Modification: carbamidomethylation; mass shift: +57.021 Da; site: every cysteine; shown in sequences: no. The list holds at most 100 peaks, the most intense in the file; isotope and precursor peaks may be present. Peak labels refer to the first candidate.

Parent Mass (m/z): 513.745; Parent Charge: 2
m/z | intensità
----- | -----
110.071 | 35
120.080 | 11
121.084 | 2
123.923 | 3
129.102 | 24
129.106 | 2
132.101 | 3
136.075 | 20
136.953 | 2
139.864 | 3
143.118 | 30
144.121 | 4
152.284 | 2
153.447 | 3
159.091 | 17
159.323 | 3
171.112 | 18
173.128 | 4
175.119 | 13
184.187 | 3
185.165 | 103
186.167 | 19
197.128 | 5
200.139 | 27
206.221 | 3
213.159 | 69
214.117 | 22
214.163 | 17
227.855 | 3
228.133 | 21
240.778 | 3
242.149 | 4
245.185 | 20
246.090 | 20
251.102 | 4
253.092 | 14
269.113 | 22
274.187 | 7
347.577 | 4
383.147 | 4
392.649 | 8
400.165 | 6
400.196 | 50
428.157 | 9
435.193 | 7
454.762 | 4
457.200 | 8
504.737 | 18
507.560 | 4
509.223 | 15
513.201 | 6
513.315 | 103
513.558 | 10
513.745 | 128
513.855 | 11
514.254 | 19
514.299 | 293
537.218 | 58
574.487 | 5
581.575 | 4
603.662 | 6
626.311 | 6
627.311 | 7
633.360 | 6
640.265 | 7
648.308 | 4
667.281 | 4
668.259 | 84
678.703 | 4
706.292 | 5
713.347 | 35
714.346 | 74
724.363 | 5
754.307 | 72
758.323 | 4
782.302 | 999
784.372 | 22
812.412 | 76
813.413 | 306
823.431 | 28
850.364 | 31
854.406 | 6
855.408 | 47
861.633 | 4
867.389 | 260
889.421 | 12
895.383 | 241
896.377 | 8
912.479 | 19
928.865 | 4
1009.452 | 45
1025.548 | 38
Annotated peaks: b6 = 782.302 | a7 = 867.389 | b7 = 895.383 | p^2+ = 513.745 | b5 = 668.259 | a6 = 754.307 | b4 = 537.218 | Imm-H = 110.071 | internal NI-CO = 200.139 | b4^2+ = 269.113 | internal NI = 228.133 | y2 = 245.185 | internal MN = 246.090 | p-H2O^2+ = 504.737 | a4 = 509.223 | b2 = 253.092 | y7 = 889.421 | Imm-F = 120.080 | a5 = 640.265 | internal HMN = 383.147 | y1 = 132.101 | Imm-F 13C = 121.084
Top hit: HDFHMNIL
Estimated confidence: 99%
Modifications: none
Theoretical neutral mass: 1025.4753 Da
Protein: Programmed cell death protein 1 (Pdcd1, Q02242)
Location: 104-111
Precursor neutral mass: 1025.475 Da
Termini: one end was not made by the enzyme
Residues the ladder does not order: F3-H4

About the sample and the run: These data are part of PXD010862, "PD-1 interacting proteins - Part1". Taxonomy: Mus musculus. Sample details: material: CD4+ effector T cells; extract: Strep-Tactin affinity purification of PD-1 complexes. The digest was prepared with trypsin. The instrument in this experiment was Orbitrap Fusion Lumos. Processing: isotope clusters collapsed and converted to charge 1; other peaks left as measured.